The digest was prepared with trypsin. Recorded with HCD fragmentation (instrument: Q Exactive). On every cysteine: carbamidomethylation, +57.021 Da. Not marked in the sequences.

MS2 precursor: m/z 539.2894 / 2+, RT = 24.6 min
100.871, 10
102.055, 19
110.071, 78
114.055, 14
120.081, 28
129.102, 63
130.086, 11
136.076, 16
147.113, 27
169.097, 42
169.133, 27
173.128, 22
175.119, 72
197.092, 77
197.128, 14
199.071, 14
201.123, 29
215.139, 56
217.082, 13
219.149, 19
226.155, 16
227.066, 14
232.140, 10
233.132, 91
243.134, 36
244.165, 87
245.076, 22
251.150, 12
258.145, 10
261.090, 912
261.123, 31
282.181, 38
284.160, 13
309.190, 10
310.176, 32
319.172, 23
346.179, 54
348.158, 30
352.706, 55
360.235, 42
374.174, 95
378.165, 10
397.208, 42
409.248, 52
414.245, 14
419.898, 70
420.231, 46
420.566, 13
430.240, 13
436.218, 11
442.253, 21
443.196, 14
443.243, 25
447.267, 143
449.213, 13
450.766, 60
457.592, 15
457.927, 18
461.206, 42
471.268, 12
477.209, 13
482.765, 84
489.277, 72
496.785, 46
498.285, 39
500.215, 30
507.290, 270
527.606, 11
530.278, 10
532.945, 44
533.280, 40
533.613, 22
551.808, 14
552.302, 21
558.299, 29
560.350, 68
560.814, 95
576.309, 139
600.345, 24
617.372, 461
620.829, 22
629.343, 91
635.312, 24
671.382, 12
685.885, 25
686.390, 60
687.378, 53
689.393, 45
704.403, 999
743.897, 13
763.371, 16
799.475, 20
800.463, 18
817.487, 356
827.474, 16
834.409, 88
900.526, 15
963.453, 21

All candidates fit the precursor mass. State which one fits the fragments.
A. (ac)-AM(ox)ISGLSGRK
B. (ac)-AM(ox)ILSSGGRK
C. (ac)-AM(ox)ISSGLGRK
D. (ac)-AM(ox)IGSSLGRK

A; (ac)-AM(ox)ISGLSGRK. b and y ions with a match: 15 for A, 10 for B, 13 for C and 11 for D.

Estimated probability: 99%
Identified fragments: {"147.113": "y1", "360.235": "y3", "447.267": "y4", "560.350": "y5", "617.372": "y6", "309.190": "y6^2", "704.403": "y7", "352.706": "y7^2", "817.487": "y8", "409.248": "y8^2", "482.765": "y9^2", "114.055": "b1", "261.090": "b2", "374.174": "b3", "461.206": "b4", "129.102": "y1-H2O", "130.086": "y1-NH3", "430.240": "y4-NH3", "600.345": "y6-NH3", "686.390": "y7-H2O", "687.378": "y7-NH3", "799.475": "y8-H2O", "800.463": "y8-NH3", "900.526": "y9-CH4SO", "450.766": "y9-CH4SO^2", "197.092": "b2-CH4SO", "310.176": "b3-CH4SO", "397.208": "b4-CH4SO", "443.196": "b4-H2O", "500.215": "b5-H2O", "346.179": "a3", "507.290": "prec-CH4SO^2", "530.278": "prec-H2O^2", "173.128": "internal IS-CO", "201.123": "internal IS", "258.145": "internal ISG", "348.158": "internal M(ox)IS", "414.245": "internal LSGR"}